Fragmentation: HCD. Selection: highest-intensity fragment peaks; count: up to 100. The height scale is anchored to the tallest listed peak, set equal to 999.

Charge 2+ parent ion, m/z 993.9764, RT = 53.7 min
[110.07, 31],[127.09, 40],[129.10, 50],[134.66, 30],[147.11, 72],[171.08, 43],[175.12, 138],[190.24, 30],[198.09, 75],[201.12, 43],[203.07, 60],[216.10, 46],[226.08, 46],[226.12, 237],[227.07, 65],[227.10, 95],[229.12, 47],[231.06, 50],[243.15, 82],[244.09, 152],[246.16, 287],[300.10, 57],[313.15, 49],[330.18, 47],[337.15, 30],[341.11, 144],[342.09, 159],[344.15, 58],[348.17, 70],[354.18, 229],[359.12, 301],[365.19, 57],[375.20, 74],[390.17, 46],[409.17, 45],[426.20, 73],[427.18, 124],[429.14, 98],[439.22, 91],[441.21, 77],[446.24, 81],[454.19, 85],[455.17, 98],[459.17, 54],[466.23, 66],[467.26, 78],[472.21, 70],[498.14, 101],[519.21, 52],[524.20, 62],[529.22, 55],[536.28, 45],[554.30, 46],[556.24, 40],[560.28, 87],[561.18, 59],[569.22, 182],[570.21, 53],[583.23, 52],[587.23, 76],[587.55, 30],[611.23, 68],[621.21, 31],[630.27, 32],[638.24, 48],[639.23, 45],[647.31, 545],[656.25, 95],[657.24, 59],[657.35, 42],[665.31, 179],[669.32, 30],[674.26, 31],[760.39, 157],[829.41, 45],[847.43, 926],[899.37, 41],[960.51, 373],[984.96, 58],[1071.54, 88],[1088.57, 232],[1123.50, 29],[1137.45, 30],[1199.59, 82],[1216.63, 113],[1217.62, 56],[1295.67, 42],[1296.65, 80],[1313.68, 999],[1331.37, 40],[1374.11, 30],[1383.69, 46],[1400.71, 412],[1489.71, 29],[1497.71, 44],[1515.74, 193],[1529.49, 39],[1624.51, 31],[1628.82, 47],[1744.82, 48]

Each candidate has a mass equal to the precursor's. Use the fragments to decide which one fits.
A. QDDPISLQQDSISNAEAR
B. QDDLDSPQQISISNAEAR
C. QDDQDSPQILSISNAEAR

B, that is, QDDLDSPQQISISNAEAR.

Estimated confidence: secure, 99%
Identified fragments: y1 (175.12); y2 (246.16); y3 (375.20); y4 (446.24); y5 (560.28); y6 (647.31); y7 (760.39); y8 (847.43); y9 (960.51); y10 (1088.57); y11 (1216.63); y12 (1313.68); y12²⁺ (657.35); y13 (1400.71); y14 (1515.74); y15 (1628.82); b2 (244.09); b3 (359.12); b4 (472.21); b5 (587.23); b6 (674.26); b8 (899.37); y8-H2O (829.41); y10-NH3 (1071.54); y11-NH3 (1199.59); y12-H2O (1295.67); y12-NH3 (1296.65); y13-NH3 (1383.69); b2-H2O (226.08); b2-NH3 (227.07); b3-H2O (341.11); b3-NH3 (342.09); b4-H2O (454.19); b4-NH3 (455.17); b5-H2O (569.22); b5-NH3 (570.21); b6-H2O (656.25); b6-NH3 (657.24); b10-NH3 (1123.50); a2 (216.10); prec-H2O²⁺ (984.96); int(IS) (201.12); int(DS) (203.07); int(PQ) (226.12); int(DL) (229.12); int(DD) (231.06); int(SPQ) (313.15); int(DDL) (344.15); int(PQQ) (354.18); int(SPQQ) (441.21); int(DDLD) (459.17); int(PQQI) (467.26)